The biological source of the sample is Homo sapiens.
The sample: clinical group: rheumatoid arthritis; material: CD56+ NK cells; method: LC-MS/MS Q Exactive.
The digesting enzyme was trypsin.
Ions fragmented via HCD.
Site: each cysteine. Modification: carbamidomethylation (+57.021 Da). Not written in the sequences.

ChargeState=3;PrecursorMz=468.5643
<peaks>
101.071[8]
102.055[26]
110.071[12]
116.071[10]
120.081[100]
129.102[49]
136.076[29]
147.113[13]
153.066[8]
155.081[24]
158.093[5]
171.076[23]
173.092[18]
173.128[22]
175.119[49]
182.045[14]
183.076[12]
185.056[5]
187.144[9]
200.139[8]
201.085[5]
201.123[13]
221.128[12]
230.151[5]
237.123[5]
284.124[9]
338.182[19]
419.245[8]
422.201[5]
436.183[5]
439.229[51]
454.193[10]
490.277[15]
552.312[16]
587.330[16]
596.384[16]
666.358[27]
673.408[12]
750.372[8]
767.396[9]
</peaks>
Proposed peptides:
* EATSTFTNITYR | 99%
Modifications: none
Theoretical neutral mass: 1402.6729 Da
Error: -1.3 ppm
Cleavages seen: 7 of 11
Neutral mass: 1402.671 Da
Order not shown by the fragments: E1-A2, T3-F6
Identified fragments:
  175.12 y1
  338.18 y2
  439.23 y3
  552.31 y4
  666.36 y5
  767.40 y6
  201.09 b2
  158.09 y1-NH3
  422.20 y3-NH3
  750.37 y6-NH3
  183.08 b2-H2O
  284.12 b3-H2O
  102.06 a1
  173.09 a2
  120.08 imm. F
  136.08 imm. Y